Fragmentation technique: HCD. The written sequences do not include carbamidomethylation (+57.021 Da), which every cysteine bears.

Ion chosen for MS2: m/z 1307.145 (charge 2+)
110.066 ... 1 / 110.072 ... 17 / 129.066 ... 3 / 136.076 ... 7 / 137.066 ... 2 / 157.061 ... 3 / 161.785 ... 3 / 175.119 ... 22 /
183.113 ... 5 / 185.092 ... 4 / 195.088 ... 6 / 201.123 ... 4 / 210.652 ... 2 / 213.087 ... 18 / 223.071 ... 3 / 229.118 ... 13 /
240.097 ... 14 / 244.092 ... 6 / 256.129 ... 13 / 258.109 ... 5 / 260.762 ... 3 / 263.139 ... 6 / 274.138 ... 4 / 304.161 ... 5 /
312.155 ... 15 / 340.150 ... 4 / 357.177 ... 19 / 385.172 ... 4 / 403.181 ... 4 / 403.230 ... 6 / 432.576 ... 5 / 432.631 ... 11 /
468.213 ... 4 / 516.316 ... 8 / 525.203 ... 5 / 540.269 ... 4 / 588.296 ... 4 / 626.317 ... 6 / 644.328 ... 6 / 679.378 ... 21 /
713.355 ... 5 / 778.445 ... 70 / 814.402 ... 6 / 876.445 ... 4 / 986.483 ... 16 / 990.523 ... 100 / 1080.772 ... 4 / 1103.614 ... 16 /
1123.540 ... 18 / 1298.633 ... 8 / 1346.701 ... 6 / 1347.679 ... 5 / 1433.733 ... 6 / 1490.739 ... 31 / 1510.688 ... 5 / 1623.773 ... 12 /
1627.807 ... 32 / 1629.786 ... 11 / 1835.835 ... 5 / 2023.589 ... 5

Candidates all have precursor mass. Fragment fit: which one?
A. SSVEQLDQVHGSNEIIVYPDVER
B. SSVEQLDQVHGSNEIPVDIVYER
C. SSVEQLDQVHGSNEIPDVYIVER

Answer: C

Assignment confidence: high, 99%
Fragment assignments: 110.07 = Imm-H, 136.08 = Imm-Y, 157.06 = b2-18, 175.12 = y1, 185.09 = PD-28 internal, 195.09 = HG internal, 201.12 = VE-28 internal, 213.09 = PD internal, 229.12 = VE internal, 240.10 = EQ-18 internal, 244.09 = DQ internal, 256.13 = b3-18, 258.11 = EQ internal, 263.14 = VY internal, 274.14 = b3, 304.16 = y2, 312.16 = PDV internal, 357.18 = VEQ internal, 385.17 = b4-18, 403.18 = b4, 403.23 = y3, 516.32 = y4, 626.32 = b6-18, 644.33 = b6, 679.38 = y5, 778.45 = y6, 814.40 = y14^2, 876.45 = y7-17, 986.48 = b9, 990.52 = y8, 1103.61 = y9, 1123.54 = b10, 1298.63 = prec-17^2, 1346.70 = y11, 1433.73 = y12, 1490.74 = y13, 1510.69 = b14, 1623.77 = b15, 1627.81 = y14, 1835.84 = b17